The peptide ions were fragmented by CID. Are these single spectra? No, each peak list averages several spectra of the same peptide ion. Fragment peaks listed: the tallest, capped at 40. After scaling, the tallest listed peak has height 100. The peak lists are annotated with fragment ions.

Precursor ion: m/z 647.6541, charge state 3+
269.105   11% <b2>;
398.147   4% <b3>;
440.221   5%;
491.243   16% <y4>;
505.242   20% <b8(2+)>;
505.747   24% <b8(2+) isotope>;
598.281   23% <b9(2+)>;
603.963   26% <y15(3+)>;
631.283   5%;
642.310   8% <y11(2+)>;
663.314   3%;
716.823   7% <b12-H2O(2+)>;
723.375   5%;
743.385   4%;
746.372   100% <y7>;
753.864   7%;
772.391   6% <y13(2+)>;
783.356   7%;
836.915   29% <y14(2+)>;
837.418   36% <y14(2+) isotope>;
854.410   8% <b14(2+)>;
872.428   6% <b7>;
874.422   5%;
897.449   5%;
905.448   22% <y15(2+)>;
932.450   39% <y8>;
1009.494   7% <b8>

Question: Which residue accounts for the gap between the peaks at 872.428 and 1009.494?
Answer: Spacing 137.066 -> histidine (H), residue mass 137.059.

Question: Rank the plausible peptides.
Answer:
* MHELFTLHWPSAWASK (prob. 99%)